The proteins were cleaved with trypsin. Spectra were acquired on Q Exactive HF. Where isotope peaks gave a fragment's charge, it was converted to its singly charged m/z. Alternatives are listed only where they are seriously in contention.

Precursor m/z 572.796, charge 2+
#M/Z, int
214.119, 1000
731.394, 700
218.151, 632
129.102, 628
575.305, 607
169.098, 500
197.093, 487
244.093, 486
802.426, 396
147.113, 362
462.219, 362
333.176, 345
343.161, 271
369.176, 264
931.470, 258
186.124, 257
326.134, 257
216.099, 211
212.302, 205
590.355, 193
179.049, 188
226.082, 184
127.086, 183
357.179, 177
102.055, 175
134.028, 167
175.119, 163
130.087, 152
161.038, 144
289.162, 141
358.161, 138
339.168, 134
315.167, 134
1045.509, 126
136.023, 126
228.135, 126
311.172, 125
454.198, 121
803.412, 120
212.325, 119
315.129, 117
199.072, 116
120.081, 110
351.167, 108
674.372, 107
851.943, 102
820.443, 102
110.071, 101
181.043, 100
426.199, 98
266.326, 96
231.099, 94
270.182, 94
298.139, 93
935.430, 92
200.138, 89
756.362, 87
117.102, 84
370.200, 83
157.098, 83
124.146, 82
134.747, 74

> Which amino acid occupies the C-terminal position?
That is lysine (K).

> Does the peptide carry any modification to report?
No, there is none to report.

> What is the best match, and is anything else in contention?
VNEAGVIEDAK - 99%

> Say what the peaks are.
102.055: imm. E, 129.102: y1-H2O, 130.087: y1-NH3, 147.113: y1, 157.098: int. GV, 186.124: a2, 197.093: b2-NH3, 200.138: y2-H2O, 214.119: b2, 216.099: int. NE-CO, 218.151: y2, 226.082: int. NE-H2O, 228.135: int. AGV, 244.093: int. NE, 270.182: int. GVI, 315.129: int. NEA, 315.167: a3, 326.134: b3-NH3, 333.176: y3, 343.161: b3, 357.179: int. EAGV, 358.161: int. IED, 454.198: b5-NH3, 462.219: y4, 575.305: y5, 674.372: y6, 731.394: y7, 802.426: y8, 931.470: y9, 1045.509: y10

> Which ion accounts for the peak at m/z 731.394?
What appears at m/z 731.394 is y7, namely the last 7 residues (GVIEDAK), charge 1+.

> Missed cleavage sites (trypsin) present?
No missed sites.